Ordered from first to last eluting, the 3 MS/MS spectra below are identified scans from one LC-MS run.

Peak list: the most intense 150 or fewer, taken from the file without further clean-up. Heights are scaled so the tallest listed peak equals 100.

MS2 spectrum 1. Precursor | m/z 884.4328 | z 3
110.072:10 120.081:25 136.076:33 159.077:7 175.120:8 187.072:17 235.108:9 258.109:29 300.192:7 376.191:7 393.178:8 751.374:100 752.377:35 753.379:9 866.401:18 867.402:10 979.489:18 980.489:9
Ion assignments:
175.120  y1 +R
751.374  y7
376.191  y7²⁺
866.401  y8 +D
979.489  y9 +L
187.072  b2 +AD
258.109  b3 +A
159.077  a2
235.108  internal-AY
393.178  internal-SFTG
110.072  Imm-H
120.081  Imm-F
136.076  Imm-Y
752.377  y7 M+1
753.379  y7 M+2
867.402  y8 M+1
980.489  y9 M+1
Possible peptides:
#1 ADAYFSPIHSQLDQVLDPSSFTGR, probability 0.90
Chemical formula: C118H175N31O39
Mass error: +3.9 ppm
Explained intensity: 98%

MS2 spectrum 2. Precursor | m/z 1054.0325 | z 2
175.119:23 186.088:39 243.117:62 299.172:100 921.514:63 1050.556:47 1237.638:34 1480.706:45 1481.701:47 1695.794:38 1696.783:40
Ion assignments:
175.119  y1 +R
921.514  y9
1050.556  y10 +E
1480.706  y13 +DEW
1695.794  y15 +SQ
186.088  b2 +QG
299.172  b3 +L
1481.701  y13 M+1
1696.783  y15 M+1
Possible peptides:
#1 QGLLSQDEWESLFAGASLR, probability 0.90
Chemical formula: C93H143N25O31
Mass error: +5.8 ppm
Explained intensity: 82%
Source protein: Fatty acid synthase (FASN, F7DDN1)
Residues: 1452-1470
Organism: Equus caballus

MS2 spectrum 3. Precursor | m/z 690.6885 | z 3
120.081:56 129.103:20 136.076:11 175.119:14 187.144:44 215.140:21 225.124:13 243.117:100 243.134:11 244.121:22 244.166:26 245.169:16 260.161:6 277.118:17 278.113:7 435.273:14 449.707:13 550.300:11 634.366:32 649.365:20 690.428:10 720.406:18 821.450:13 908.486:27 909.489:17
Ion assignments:
175.119  y1 +R
435.273  y3 +LF
550.300  y4 +D
649.365  y5 +V
720.406  y6 +A
821.450  y7 +T
908.486  y8 +S
215.140  b2 +TL
187.144  a2
225.124  internal-EL-H2O
243.134  internal-EL
277.118  internal-FE
120.081  Imm-F
909.489  y8 M+1
Possible peptides:
#1 TLFELAADSDVSTAVDLFR, probability 0.90
Chemical formula: C92H144N22O32
Mass error: +5.8 ppm
Explained intensity: 53%
Source protein: Transforming growth factor-beta-induced protein ig-h3 (TGFBI, F6UMQ4)
Residues: 378-396
Organism: Equus caballus

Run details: The sample originates from Equus caballus. Recorded for this sample: material: synovial fluid; extract: ProteoMiner depleted. The peptides result from digestion with trypsin. Instrument = Q Exactive.